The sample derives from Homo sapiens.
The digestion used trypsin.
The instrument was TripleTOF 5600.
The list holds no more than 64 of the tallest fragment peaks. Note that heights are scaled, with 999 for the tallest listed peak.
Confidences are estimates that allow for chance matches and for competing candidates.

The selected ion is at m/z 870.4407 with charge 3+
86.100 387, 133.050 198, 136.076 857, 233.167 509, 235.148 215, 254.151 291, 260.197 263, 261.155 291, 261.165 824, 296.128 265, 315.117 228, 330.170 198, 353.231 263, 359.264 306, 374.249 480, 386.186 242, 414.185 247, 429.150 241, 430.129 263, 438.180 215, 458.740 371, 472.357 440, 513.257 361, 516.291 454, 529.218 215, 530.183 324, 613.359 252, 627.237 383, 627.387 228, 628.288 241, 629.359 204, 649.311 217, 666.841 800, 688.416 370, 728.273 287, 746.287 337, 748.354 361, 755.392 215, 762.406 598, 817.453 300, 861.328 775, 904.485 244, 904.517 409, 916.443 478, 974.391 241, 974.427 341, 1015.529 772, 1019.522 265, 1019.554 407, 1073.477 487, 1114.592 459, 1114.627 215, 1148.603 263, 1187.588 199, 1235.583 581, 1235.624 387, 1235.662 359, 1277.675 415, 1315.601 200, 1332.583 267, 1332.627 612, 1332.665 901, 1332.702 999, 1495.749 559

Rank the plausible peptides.
IFLIDC[Carbamidomethyl]PGVVYPSEDSETDIVLK
Estimated confidence: very high

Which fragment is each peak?
136.08 immonium Y, 233.17 a2, 254.15 int. PGV, 260.20 y2, 261.16 b2, 359.26 y3, 374.25 b3, 472.36 y4, 666.84 y12^2+, 688.42 y6, 748.35 y13^2+, 817.45 y7, 904.49 y8, 916.44 b8, 1015.53 b9, 1019.52 y9, 1114.59 b10, 1235.58 y11, 1277.68 b11, 1315.60 y12-NH3, 1332.67 y12

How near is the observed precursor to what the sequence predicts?
Using the theoretical m/z of 870.4400, one obtains an error of +0.8 ppm.

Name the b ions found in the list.
b2, b3, b8, b9, b10 and b11.